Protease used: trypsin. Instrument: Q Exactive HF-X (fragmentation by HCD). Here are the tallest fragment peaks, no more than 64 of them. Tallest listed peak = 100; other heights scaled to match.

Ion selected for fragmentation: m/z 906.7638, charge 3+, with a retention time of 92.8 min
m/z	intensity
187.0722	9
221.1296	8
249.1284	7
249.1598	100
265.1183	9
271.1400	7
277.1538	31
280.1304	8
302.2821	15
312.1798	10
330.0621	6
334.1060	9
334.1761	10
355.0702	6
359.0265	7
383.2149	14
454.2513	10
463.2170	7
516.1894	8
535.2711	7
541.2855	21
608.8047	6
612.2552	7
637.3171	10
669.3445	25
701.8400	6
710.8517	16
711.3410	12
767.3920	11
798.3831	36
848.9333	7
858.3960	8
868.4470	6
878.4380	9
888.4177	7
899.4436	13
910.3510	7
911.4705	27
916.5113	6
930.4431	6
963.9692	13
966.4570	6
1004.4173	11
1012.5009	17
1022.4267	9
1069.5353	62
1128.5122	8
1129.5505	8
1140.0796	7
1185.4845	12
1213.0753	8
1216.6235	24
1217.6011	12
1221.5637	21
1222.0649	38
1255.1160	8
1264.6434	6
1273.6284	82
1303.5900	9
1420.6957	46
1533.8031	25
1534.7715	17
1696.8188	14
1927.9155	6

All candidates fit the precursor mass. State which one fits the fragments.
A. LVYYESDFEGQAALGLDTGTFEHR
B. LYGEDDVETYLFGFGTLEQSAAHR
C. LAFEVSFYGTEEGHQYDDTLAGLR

LYGEDDVETYLFGFGTLEQSAAHR, choice B.

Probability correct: 99%
Assignments:
y2+: 312.1798
y3+: 383.2149
y4+: 454.2513
y5+: 541.2855
y6+: 669.3445
y7+: 798.3831
y8+: 911.4705
y10+: 1069.5353
y10++: 535.2711
y11++: 608.8047
y12+: 1273.6284
y12++: 637.3171
y13+: 1420.6957
y13++: 710.8517
y14++: 767.3920
y15+: 1696.8188
y15++: 848.9333
y16++: 899.4436
y17++: 963.9692
y22++: 1221.5637
b2+: 277.1538
b3+: 334.1761
b4+: 463.2170
b9+: 1022.4267
b10+: 1185.4845
y13-H2O++: 701.8400
b9-H2O+: 1004.4173
a2+: 249.1598
int. GE: 187.0722
int. TY: 265.1183
y22++ M+1: 1222.0649